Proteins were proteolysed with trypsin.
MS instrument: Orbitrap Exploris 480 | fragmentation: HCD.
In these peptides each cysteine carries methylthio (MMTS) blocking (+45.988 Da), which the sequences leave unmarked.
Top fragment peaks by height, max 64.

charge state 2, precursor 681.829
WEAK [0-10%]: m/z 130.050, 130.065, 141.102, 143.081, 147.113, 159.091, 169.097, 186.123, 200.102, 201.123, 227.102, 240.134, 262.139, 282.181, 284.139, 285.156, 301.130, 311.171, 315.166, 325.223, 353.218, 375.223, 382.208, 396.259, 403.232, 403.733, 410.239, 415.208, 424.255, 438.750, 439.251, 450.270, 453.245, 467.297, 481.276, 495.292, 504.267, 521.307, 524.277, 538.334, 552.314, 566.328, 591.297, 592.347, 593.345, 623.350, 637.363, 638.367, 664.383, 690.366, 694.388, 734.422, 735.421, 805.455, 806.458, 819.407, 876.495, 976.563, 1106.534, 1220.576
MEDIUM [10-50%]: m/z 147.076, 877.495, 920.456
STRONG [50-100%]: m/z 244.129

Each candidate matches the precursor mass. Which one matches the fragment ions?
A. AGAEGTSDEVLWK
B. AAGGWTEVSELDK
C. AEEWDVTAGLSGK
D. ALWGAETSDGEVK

Candidate B: AAGGWTEVSELDK.

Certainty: 99%
What each peak is: b2 143.081 | y1 147.113 | imm. W 159.091 | b3 200.102 | y2-H2O 244.129 | y2 262.139 | GGW internal 301.130 | y3 375.223 | y4 504.267 | y5 591.297 | y6 690.366 | y7 819.407 | y8 920.456 | y9 1106.534 | y11 1220.576